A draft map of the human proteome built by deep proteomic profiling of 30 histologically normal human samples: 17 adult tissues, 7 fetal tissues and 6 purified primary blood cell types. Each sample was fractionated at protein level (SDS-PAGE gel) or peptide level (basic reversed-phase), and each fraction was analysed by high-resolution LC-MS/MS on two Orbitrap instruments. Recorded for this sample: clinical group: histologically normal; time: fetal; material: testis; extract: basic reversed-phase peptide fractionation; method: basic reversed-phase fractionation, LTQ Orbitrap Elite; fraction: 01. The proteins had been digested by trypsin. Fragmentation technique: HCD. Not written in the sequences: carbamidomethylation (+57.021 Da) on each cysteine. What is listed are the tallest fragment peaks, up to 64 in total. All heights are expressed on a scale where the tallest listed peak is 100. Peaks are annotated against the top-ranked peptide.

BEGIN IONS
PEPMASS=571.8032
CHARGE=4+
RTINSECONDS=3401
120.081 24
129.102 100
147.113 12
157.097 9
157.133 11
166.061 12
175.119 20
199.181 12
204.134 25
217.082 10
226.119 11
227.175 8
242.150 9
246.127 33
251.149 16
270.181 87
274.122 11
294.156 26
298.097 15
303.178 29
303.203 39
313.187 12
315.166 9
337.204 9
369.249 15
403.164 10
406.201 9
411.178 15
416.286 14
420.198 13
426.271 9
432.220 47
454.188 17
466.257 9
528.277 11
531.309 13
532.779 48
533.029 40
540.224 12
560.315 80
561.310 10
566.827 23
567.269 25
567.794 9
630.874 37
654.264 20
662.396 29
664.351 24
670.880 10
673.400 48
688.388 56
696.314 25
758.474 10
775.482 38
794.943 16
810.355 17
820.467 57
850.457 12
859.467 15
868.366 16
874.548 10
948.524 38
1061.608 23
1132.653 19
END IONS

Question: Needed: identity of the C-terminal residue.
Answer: Arginine, symbol R.

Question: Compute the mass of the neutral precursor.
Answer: By the relation M = (m/z − 1.00728) × 4, M is 2283.184 Da.

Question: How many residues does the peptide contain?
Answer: Peptide length = 18 residues.

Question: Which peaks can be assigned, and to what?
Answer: 175.119 = y1 +R, 303.178 = y2 +Q, 432.220 = y3 +E, 560.315 = y4 +K, 673.400 = y5 +L, 337.204 = y5^2, 820.467 = y6 +F, 948.524 = y7 +Q, 1061.608 = y8 +L, 531.309 = y8^2, 1132.653 = y9 +A, 566.827 = y9^2, 630.874 = y10^2 +K, 688.388 = y11^2 +D, 794.943 = y13^2 +NV, 859.467 = y14^2 +E, 664.351 = y16^3 +CL, 532.779 = y17^4 +H, 157.097 = b1 +(+43.01)-I, 294.156 = b2 +H, 454.188 = b3 +C, 567.269 = b4 +L, 696.314 = b5 +E, 810.355 = b6 +N, 466.257 = y7-NH3^2, 850.457 = y14-H2O^2, 129.102 = a1, 242.150 = internal LQ, 246.127 = internal CL-CO, 274.122 = internal CL, 298.097 = internal HC, 313.187 = internal ALQ, 315.166 = internal DKA, 403.164 = internal CLE, 411.178 = internal HCL, 540.224 = internal HCLE, 120.081 = imm F, 533.029 = y17^4 isotope

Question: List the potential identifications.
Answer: (+43.01)-IHCLENVDKALQFLKEQR
Chance of being right: 99%
Next best: none close